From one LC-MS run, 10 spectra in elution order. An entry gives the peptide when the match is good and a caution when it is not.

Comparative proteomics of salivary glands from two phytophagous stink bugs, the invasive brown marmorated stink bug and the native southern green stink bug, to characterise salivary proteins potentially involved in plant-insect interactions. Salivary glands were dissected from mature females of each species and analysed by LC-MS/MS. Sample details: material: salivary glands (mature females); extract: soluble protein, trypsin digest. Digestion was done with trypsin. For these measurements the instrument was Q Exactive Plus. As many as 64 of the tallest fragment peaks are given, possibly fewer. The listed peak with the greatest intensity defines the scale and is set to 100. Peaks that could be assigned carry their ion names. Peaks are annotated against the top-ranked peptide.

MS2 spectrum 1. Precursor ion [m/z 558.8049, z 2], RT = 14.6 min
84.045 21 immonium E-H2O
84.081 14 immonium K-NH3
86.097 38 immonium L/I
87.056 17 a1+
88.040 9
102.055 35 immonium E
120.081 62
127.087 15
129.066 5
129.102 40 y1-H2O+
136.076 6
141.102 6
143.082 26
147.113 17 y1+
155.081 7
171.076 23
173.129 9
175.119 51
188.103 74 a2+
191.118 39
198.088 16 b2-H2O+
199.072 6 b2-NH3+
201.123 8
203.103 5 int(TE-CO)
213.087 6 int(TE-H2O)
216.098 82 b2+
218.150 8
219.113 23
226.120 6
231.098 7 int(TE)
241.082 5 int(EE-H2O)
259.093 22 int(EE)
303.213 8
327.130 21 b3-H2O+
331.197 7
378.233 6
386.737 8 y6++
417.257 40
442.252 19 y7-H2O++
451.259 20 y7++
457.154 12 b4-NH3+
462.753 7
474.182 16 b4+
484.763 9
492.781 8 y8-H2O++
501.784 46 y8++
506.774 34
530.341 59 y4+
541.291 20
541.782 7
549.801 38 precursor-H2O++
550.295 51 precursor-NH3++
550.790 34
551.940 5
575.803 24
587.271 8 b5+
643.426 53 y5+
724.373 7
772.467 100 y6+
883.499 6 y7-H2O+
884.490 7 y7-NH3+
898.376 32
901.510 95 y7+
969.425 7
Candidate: NTEEIRNIK (good)

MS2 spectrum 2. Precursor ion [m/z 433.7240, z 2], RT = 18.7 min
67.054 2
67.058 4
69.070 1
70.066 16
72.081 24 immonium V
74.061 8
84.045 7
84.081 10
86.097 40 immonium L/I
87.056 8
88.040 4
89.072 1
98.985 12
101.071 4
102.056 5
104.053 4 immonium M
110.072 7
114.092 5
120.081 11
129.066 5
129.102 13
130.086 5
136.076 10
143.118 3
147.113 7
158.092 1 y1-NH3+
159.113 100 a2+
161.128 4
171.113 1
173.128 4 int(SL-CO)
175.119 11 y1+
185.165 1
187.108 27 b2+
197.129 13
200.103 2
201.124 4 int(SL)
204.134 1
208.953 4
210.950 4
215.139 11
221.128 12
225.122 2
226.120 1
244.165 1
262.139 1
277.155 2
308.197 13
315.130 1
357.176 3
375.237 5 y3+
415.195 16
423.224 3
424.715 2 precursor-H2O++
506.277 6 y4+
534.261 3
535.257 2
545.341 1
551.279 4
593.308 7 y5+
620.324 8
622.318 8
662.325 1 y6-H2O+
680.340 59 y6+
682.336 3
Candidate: SVSSMSLR (fair)

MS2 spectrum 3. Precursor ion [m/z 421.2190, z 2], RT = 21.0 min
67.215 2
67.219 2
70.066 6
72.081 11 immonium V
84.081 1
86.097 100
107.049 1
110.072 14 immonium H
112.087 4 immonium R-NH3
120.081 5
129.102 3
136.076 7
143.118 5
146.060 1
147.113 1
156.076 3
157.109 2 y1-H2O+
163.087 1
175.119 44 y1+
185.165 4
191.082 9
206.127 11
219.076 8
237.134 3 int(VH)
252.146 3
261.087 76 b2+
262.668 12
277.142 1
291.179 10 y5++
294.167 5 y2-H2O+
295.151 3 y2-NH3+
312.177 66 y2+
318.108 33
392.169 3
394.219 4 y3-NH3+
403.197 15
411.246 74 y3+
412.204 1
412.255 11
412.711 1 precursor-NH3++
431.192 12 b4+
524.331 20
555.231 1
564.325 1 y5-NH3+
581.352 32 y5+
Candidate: EMAVVHR (tentative)

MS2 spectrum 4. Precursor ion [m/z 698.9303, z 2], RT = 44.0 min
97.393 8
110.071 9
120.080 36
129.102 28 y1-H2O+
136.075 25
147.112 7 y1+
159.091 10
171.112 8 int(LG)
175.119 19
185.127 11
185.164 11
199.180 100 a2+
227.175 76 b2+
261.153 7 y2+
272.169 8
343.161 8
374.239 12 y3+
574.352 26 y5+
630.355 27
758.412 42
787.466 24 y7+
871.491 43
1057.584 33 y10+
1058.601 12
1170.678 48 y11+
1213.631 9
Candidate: IILGNVNVSILNK (firm)

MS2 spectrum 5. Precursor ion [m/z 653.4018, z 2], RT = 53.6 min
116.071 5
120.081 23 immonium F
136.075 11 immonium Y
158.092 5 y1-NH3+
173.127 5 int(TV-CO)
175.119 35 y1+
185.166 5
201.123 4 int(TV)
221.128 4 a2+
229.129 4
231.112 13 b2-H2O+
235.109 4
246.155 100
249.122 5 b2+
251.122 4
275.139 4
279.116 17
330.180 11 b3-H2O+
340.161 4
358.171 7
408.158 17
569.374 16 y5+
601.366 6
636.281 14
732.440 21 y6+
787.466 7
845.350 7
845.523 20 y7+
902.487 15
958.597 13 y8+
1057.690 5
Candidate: FTVILYPIAIR (good)

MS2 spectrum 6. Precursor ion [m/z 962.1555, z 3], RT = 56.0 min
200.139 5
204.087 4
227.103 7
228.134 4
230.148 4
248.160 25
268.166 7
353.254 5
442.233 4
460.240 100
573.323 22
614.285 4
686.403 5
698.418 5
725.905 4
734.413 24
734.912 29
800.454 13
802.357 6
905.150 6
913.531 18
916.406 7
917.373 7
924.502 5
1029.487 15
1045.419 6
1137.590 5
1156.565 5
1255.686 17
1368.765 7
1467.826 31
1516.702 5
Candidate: not identified

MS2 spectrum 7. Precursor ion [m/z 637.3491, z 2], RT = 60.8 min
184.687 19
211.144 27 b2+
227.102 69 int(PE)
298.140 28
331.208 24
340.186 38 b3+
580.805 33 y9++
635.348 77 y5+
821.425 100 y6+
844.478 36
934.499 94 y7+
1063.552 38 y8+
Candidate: LPELWAELFR (good)

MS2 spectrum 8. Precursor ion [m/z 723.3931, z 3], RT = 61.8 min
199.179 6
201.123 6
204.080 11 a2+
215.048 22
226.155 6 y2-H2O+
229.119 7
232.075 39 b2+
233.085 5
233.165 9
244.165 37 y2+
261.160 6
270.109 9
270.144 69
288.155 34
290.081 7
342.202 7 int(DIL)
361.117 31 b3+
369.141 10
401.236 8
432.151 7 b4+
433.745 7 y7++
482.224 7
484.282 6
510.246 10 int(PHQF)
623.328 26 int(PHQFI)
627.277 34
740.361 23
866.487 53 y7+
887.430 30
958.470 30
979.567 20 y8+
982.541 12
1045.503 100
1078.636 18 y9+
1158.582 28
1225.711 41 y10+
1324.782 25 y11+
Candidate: AC(+57.02)EAADILVFVLPHQFIPK (firm)

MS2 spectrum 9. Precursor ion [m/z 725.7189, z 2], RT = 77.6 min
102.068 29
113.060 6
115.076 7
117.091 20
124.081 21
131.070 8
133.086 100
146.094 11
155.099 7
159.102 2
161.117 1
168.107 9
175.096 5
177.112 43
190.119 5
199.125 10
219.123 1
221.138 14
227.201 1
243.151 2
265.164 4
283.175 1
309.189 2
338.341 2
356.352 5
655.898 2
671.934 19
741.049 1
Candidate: none found

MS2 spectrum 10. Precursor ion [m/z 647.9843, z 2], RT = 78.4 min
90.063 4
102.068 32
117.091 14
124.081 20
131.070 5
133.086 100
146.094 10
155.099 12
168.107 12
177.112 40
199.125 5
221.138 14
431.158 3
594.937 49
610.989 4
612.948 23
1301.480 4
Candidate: unknown